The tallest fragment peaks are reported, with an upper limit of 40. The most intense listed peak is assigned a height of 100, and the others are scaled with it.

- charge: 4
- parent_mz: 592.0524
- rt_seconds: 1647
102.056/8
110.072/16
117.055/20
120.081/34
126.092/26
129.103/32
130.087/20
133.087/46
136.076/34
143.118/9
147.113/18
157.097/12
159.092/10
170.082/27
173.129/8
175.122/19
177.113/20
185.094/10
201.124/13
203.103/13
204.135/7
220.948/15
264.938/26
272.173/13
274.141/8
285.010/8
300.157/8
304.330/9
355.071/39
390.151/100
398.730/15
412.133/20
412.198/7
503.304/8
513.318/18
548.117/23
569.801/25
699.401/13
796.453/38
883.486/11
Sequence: TTTGGEGHVVSEK[+86.0004]LSPWQIPR
Conf.: 0.90
Modified residues: malonylation on K13
Molecular formula: C103H161N29O35
Theoretical neutral mass: 2364.1710 Da
Error: +4.0 ppm
Matched intensity: 24%
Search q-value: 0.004
Matched peaks: 796.453 is y6; 175.122 is y1; 513.318 is y4; 110.072 is imm. H; 398.730 is y6++; 272.173 is y2; 203.103 is b2; 699.401 is y5; 883.486 is y7; 185.094 is b2-H2O; 159.092 is imm. W; 102.056 is imm. E; 412.198 is internal PWQ

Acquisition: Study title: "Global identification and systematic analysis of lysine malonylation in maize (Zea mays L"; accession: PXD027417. The analysed material came from Zea mays. Conditions of this sample: strain: Qingnong-11; material: young leaves; time: four-leaf stage; setting: greenhouse, 25 °C; extract: anti-malonyllysine antibody enrichment of tryptic peptides. Proteins were digested with trypsin. Fragmentation: HCD; instrument: Q Exactive Plus.